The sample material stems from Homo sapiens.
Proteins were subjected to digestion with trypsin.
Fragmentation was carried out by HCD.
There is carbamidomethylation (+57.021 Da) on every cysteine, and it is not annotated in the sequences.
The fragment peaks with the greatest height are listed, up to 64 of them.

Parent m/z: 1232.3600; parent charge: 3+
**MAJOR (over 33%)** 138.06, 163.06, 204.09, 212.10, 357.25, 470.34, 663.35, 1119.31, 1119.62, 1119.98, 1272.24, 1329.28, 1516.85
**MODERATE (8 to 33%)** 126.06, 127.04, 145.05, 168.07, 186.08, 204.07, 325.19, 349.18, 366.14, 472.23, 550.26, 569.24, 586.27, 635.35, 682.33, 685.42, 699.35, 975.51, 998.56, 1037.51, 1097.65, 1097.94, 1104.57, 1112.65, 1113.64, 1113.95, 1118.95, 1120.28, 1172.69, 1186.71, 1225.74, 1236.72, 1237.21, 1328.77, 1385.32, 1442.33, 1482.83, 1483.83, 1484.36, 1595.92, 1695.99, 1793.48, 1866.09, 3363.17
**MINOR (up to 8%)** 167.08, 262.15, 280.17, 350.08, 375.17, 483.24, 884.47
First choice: QN[Deamidated]LPNLMNLIATIFVFAVVIYFQGFRVDLPIK - 35%; QNLPN[Deamidated]LMNLIATIFVFAVVIYFQGFRVDLPIK - 35%; Q[Deamidated]NLPNLMNLIATIFVFAVVIYFQGFRVDLPIK - 10%; QNLPNLMNLIATIFVFAVVIYFQGFRVDLPIK isolated at M+1 - 5%
From protein: Protein transport protein Sec61 subunit alpha isoform 1 (SEC61A1, P61619)
Position in protein: 237-268
Neutral mass: 3694.058 Da
Peak identities (best match):
325.19	internal LPN
357.25	y3
470.34	y4
550.26	b5-H2O
663.35	b6-H2O
1113.64	y29^3
1172.69	y10
1236.72	y21^2
1272.24	y22^2
1328.77	y23^2
1329.28	y23^2 13C
1385.32	y24^2
1442.33	y25^2
1482.83	y12
1595.92	y13